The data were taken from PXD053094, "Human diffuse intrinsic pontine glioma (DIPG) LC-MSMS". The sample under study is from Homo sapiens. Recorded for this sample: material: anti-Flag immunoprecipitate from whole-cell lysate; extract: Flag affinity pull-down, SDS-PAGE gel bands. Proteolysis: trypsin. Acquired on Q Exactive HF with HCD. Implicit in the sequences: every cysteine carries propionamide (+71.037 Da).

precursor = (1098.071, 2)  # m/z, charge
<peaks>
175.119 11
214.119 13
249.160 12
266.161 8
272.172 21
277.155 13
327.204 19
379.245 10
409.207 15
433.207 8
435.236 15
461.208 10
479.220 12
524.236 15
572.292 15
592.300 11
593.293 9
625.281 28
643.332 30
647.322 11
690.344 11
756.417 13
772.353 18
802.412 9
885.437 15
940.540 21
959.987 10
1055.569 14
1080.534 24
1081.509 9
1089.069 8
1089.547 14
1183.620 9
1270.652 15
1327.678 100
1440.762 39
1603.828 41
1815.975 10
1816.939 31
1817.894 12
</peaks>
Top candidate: IYN(deam)SIYIGSQDALIAHYPR, 0.95
Modifications: deamidation on N3 | Formula: C101H151N25O30 | Theoretical neutral mass: 2194.1059 Da | Share of listed intensity explained: 61% | Backbone bonds with an ion: 15 of 18 | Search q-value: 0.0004 | Protein: Splicing factor 3B subunit 1 (SF3B1, O75533) | Position in protein: 1268-1286 | Taxon: Homo sapiens | Observed mass: 2194.127 Da
Assigned peaks: y_1 175.119; a_2 249.160; y_2 272.172; b_2 277.155; y_3 435.236; b_4-H2O 461.208; b_4 479.220; y_4 572.292; b_5 592.300; y_5 643.332; y_6 756.417; y_14 2+ 802.412; y_8 940.540; y_17 2+ 959.987; y_9 1055.569; precursor-NH3 2+ 1089.547; y_10 1183.620; y_11 1270.652; y_12 1327.678; y_13 1440.762; y_14 1603.828